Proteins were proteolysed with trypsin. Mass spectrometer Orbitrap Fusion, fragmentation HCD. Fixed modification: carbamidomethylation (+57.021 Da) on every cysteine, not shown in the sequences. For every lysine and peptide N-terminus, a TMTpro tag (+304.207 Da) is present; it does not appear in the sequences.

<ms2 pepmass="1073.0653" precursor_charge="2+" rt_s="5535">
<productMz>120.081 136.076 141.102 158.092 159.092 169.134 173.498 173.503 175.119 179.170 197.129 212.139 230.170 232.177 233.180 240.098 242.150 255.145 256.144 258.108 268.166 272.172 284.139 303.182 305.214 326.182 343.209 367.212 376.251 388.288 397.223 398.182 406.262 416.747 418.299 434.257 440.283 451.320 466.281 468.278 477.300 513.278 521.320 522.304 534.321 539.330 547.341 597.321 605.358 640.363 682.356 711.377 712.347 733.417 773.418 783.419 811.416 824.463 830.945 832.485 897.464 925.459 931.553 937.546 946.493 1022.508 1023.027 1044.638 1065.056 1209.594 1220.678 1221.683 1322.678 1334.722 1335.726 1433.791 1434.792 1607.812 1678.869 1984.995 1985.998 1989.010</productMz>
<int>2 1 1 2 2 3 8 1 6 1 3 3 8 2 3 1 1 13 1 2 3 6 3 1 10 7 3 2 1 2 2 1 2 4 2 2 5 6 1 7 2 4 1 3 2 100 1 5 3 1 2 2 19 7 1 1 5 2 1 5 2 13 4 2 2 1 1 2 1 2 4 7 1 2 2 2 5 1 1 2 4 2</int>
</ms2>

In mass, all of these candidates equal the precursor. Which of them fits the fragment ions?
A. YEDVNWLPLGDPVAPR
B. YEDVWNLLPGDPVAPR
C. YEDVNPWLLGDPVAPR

C. b and y ions matched in the spectrum: 14 for A, 11 for B and 16 for C.

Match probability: 99%
Annotation: 136.076 -> imm(Y); 158.092 -> y1-NH3; 159.092 -> imm(W); 169.134 -> int(PV-CO); 175.119 -> y1; 197.129 -> int(PV); 255.145 -> y2-NH3; 256.144 -> int(PW-CO); 268.166 -> int(PVA); 272.172 -> y2; 284.139 -> int(PW); 305.214 -> intact tag; 326.182 -> y3-NH3; 343.209 -> y3; 397.223 -> int(PWL); 398.182 -> int(NPW); 440.283 -> a1; 468.278 -> b1; 522.304 -> y5-NH3; 539.330 -> y5; 597.321 -> b2; 682.356 -> int(PWLLGD); 711.377 -> y7; 712.347 -> b3; 783.419 -> a4; 811.416 -> b4; 824.463 -> y8; 897.464 -> a5; 925.459 -> b5; 937.546 -> y9; 1022.508 -> b6; 1220.678 -> y11; 1334.722 -> y12; 1335.726 -> y12 13C; 1433.791 -> y13